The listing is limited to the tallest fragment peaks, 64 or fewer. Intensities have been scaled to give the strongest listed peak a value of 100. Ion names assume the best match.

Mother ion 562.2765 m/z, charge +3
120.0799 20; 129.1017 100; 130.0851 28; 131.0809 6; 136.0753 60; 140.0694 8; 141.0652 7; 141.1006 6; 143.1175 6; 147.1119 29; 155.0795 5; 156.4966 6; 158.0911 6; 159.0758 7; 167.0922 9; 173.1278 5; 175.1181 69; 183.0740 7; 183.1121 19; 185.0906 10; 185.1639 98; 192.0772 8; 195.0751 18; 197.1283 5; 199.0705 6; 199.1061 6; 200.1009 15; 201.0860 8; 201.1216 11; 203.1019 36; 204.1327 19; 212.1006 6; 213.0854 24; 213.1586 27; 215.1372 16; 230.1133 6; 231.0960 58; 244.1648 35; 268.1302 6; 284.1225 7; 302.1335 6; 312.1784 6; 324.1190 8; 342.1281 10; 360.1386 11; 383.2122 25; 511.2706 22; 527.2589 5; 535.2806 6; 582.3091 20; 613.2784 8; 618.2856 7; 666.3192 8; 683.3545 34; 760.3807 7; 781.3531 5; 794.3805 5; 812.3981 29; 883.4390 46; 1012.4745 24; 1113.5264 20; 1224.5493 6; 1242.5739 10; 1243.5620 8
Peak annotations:
| m/z | ion |
|---|---|
| 185.1639 | a2 |
| 175.1181 | y1 |
| 883.4390 | y8 |
| 683.3545 | y6 |
| 812.3981 | y7 |
| 213.1586 | b2 |
| 383.2122 | y3 |
| 1012.4745 | y9 |
| 511.2706 | y4 |
| 582.3091 | y5 |
| 1113.5264 | y10 |
| 360.1386 | TEE internal |
| 342.1281 | TEE-H2O internal |
| 1242.5739 | y11 |
| 613.2784 | y11-NH3++ |
| 284.1225 | TEA-H2O internal |
| 158.0911 | y1-NH3 |
| 1224.5493 | y11-H2O |
| 312.1784 | y2 |
| 302.1335 | TEA internal |
| 794.3805 | y7-H2O |
Match: IVTEETEAETAQAHR, probability 99%
Mods: none | Elemental formula: C69H113N21O28 | Monoisotopic mass: 1683.8064 Da | Mass error: +0.8 ppm | Bonds covered: 12 of 14 | From protein: Uncharacterized protein (PTTT1_LOCUS42641, A0A8J9SG66) | Position in protein: 162-176 | Neutral mass: 1683.808 Da | Order not shown by the fragments: I1-V2, T3-E4

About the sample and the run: Taxon: Phaeodactylum tricornutum. Sample conditions: material: cells. Enzyme: trypsin. Instrument used: Q Exactive Plus.